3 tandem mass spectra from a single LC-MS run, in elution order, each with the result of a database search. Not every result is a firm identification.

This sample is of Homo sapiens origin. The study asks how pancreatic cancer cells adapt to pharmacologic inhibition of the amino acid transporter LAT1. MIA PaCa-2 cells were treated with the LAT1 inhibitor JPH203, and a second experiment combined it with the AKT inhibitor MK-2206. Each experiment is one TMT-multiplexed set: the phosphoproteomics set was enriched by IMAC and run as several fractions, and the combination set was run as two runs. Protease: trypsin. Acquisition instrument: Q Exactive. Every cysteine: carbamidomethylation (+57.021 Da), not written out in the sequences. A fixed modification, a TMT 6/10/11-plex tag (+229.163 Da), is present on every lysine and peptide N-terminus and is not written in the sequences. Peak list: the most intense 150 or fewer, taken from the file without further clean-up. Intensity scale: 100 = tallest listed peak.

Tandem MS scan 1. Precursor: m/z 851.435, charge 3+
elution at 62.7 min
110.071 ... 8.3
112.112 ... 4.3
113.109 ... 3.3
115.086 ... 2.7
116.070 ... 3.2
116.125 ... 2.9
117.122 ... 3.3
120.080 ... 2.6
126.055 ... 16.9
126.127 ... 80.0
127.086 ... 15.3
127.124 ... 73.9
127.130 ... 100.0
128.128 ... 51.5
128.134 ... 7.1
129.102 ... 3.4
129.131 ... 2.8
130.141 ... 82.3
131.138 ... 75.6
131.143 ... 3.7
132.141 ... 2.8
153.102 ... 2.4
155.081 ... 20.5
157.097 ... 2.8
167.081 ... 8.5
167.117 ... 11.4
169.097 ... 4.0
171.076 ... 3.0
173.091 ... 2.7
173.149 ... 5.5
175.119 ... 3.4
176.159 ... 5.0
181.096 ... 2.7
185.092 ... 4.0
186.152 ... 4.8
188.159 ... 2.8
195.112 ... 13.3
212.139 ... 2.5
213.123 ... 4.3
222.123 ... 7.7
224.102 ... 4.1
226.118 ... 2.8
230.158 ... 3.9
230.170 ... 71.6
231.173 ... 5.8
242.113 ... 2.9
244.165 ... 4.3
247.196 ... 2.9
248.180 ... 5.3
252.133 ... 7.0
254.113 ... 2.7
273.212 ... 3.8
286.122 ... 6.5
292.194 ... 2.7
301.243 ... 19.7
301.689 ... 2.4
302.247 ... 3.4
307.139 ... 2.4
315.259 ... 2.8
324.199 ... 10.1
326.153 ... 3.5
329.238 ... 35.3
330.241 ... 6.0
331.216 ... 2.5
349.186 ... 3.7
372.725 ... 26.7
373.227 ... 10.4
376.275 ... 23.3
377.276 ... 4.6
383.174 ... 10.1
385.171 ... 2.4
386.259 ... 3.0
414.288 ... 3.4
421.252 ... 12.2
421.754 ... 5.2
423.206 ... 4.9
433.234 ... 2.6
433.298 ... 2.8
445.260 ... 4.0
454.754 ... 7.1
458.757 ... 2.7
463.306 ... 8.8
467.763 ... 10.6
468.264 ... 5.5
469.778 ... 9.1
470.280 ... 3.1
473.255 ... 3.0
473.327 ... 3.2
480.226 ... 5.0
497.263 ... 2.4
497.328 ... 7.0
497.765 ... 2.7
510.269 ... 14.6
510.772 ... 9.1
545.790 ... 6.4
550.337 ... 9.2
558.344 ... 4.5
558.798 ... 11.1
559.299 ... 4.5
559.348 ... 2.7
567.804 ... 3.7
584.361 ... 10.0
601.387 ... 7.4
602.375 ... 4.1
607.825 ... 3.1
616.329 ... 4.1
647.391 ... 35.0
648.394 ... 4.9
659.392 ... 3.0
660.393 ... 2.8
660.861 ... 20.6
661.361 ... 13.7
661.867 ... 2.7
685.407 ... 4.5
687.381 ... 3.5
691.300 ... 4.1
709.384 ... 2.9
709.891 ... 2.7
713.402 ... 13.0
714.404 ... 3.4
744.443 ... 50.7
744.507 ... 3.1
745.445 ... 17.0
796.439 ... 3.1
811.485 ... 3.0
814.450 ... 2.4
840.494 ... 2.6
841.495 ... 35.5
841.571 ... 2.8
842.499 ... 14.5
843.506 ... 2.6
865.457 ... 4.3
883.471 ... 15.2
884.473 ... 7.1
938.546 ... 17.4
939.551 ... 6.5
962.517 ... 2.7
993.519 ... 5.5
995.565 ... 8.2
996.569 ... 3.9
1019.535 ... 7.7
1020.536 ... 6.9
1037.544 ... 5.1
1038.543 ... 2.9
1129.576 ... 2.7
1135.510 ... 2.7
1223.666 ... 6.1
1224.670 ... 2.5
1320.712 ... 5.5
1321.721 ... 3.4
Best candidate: VPASETS(ph)PGPPPMGPPPPSSK
ID confidence: 70%
Also possible: VPASET(ph)SPGPPPMGPPPPSSK [25%]
The fragments leave the site open.
Observed mass: 2551.283 Da
Assigned peaks, assuming the first: 126.127 = reporter ion; 127.086 = internal PG-CO; 127.124 = reporter ion; 127.130 = reporter ion; 128.128 = reporter ion; 128.134 = reporter ion; 129.131 = reporter ion; 130.141 = reporter ion; 131.138 = reporter ion; 131.143 = reporter ion; 132.141 = reporter ion iso1; 155.081 = internal PG; 157.097 = internal PS-CO; 167.081 = internal PS-H2O; 167.117 = internal PP-CO; 169.097 = internal PA; 185.092 = internal PS; 195.112 = internal PP; 230.170 = whole tag; 231.173 = whole tag iso1; 252.133 = internal PGP; 286.122 = internal PMG; 301.243 = a1; 302.247 = a1 iso1; 324.199 = y4^2+; 326.153 = internal PPM; 329.238 = b1; 330.241 = b1 iso1; 349.186 = internal PGPP; 372.725 = y5^2+; 373.227 = y5^2+ iso1; 376.275 = y1; 377.276 = y1 iso1; 383.174 = internal PPMG; 385.171 = internal PASE; 421.252 = y6^2+; 421.754 = y6^2+ iso1; 423.206 = internal PPPM; 463.306 = y2; 469.778 = y7^2+; 470.280 = y7^2+ iso1; 480.226 = internal PPPMG; 497.328 = b3; 550.337 = y3; 584.361 = b4; 647.391 = y4; 648.394 = y4 iso1; 660.861 = y11^2+; 661.361 = y11^2+ iso1; 661.867 = y11^2+ iso2; 685.407 = a5; 709.384 = y12^2+; 709.891 = y12^2+ iso1; 713.402 = b5; 714.404 = b5 iso1; 744.443 = y5; 745.445 = y5 iso1; 796.439 = b6-H2O; 814.450 = b6; 841.495 = y6; 842.499 = y6 iso1; 843.506 = y6 iso2; 883.471 = b7-H3PO4; 884.473 = b7-H3PO4 iso1; 938.546 = y7; 939.551 = y7 iso1; 995.565 = y8; 996.569 = y8 iso1; 1037.544 = b9-H3PO4; 1038.543 = b9-H3PO4 iso1; 1223.666 = y10; 1224.670 = y10 iso1; 1320.712 = y11; 1321.721 = y11 iso1

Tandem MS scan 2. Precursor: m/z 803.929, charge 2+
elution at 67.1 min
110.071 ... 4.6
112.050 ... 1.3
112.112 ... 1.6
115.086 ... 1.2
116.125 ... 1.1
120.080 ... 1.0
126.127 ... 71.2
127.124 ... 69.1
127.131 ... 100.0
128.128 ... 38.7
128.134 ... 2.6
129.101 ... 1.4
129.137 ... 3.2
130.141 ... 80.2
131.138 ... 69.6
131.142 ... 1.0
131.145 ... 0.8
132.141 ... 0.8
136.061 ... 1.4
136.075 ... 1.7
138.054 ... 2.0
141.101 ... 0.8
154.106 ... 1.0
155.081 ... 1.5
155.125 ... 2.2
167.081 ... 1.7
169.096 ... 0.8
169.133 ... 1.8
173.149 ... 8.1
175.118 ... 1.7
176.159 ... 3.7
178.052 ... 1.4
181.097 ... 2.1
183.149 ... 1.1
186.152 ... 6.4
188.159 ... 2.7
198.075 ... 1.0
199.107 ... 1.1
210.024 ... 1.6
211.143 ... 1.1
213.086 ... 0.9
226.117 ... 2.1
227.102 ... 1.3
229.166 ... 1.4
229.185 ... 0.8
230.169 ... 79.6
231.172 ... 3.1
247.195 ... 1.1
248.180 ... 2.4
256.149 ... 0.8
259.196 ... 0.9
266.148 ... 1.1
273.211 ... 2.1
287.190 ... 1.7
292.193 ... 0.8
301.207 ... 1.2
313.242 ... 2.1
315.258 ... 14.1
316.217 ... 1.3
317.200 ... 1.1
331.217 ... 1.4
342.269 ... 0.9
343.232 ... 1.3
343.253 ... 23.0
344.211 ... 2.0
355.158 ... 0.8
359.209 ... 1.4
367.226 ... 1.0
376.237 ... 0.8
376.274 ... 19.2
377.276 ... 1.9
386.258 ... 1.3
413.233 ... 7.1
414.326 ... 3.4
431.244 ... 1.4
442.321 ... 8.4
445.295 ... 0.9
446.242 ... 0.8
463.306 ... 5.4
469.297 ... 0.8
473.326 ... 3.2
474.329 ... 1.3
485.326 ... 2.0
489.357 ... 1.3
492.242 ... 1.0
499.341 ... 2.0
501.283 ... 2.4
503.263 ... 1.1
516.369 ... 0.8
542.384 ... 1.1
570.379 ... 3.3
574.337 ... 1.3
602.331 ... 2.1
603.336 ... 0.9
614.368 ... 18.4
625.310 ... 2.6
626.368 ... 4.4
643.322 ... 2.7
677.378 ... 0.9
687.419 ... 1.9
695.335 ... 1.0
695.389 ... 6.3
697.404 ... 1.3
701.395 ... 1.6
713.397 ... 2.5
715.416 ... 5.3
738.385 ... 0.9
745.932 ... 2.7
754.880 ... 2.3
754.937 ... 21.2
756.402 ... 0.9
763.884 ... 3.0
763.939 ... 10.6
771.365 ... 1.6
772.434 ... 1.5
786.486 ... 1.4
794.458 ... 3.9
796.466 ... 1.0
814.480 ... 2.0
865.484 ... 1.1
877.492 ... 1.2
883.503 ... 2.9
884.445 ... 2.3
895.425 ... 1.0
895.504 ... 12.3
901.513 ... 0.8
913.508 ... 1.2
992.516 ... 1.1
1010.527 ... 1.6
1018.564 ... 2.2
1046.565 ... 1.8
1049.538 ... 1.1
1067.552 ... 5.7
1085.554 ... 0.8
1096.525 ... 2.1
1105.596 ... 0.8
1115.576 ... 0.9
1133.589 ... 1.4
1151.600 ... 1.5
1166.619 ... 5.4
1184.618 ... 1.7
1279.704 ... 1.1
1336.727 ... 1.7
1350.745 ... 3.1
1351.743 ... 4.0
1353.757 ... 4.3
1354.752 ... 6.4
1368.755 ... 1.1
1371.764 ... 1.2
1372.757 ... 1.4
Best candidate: LVGDTVS(ph)YSK
ID confidence: 99%
Also possible: none close
Explained intensity: 78%
Observed mass: 1605.843 Da
Residues the ladder does not order: none
Assigned peaks: 126.127 = reporter ion; 127.124 = reporter ion; 127.131 = reporter ion; 128.128 = reporter ion; 128.134 = reporter ion; 129.137 = reporter ion; 130.141 = reporter ion; 131.138 = reporter ion; 131.142 = reporter ion; 131.145 = reporter ion; 132.141 = reporter ion iso1; 136.075 = immonium Y; 230.169 = whole tag; 231.172 = whole tag iso1; 315.258 = a1; 343.253 = b1; 376.274 = y1; 377.276 = y1 iso1; 414.326 = a2; 442.321 = b2; 445.295 = y2-H2O; 463.306 = y2; 499.341 = b3; 614.368 = b4; 626.368 = y3; 687.419 = a5; 695.389 = y4-H3PO4; 697.404 = b5-H2O; 715.416 = b5; 754.937 = p-H3PO4^2+; 786.486 = a6; 794.458 = y5-H3PO4; 796.466 = b6-H2O; 814.480 = b6; 883.503 = b7-H3PO4; 895.504 = y6-H3PO4; 1010.527 = y7-H3PO4; 1046.565 = b8-H3PO4; 1067.552 = y8-H3PO4; 1133.589 = b9-H3PO4; 1166.619 = y9-H3PO4

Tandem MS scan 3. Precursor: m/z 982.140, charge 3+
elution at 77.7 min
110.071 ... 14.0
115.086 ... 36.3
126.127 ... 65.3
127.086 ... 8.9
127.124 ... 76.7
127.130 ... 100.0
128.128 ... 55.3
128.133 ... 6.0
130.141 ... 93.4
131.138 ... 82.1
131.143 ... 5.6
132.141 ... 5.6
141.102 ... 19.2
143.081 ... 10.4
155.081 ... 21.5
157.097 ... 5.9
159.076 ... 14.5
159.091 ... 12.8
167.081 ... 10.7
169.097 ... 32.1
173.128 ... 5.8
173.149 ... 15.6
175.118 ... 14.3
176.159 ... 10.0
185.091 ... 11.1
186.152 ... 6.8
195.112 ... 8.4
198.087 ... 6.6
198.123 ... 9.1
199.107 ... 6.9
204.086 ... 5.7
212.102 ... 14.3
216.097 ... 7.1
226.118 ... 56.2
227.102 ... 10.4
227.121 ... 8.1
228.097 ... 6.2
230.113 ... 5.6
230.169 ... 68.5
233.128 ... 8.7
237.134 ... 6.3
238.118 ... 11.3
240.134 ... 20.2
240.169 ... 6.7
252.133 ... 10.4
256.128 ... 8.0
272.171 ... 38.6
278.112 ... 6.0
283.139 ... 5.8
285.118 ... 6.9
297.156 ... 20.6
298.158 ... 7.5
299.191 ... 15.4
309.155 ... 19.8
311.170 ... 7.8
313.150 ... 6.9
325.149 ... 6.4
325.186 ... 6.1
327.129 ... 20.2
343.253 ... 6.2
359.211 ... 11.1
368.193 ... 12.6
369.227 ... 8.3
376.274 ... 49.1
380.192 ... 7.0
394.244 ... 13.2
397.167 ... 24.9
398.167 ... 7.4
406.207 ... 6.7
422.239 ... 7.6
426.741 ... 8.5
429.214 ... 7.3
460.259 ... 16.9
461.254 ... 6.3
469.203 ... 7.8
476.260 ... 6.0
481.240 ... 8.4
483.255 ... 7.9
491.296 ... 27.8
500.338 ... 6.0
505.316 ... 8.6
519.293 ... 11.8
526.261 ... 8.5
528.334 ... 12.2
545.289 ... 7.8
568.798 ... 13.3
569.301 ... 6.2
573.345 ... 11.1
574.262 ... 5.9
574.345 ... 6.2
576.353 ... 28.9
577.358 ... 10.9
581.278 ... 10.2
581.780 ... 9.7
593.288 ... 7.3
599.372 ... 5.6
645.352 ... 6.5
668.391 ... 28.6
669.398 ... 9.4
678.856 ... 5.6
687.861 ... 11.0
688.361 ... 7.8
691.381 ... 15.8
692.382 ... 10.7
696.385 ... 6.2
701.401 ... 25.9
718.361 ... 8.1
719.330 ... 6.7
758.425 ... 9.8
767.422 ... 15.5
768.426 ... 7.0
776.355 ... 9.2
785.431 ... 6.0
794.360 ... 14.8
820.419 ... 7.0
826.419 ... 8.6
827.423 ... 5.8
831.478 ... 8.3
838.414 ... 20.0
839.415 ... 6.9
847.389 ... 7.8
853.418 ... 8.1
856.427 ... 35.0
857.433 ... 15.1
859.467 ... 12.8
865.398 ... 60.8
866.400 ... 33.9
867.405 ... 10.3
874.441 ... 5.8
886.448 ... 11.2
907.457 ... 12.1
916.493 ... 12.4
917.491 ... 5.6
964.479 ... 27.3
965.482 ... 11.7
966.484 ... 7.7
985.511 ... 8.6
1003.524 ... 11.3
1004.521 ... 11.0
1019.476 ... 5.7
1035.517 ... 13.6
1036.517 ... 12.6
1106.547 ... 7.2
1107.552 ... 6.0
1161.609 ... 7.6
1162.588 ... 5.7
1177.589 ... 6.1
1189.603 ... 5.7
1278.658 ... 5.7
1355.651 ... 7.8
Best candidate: ETIQGTGSWGPEPPGPGIPPAYSS(ph)PR
ID confidence: 80%
Also possible: ETIQGTGSWGPEPPGPGIPPAYS(ph)SPR [20%]
The fragments leave the site open.
Observed mass: 2943.398 Da
Assigned peaks, assuming the first: 126.127 = reporter ion; 127.124 = reporter ion; 127.130 = reporter ion; 128.128 = reporter ion; 128.133 = reporter ion; 130.141 = reporter ion; 131.138 = reporter ion; 131.143 = reporter ion; 132.141 = reporter ion iso1; 159.091 = immonium W; 175.118 = y1; 230.169 = whole tag; 272.171 = y2; 359.211 = b1; 380.192 = y7-H3PO4^2+; 460.259 = b2; 573.345 = b3; 574.345 = b3 iso1; 687.861 = y14-H3PO4^2+; 688.361 = y14-H3PO4^2+ iso1; 701.401 = b4; 758.425 = b5; 831.478 = a6; 856.427 = y8-H3PO4; 857.433 = y8-H3PO4 iso1; 859.467 = b6; 916.493 = b7; 917.491 = b7 iso1; 985.511 = b8-H2O; 1003.524 = b8; 1004.521 = b8 iso1; 1161.609 = a9; 1189.603 = b9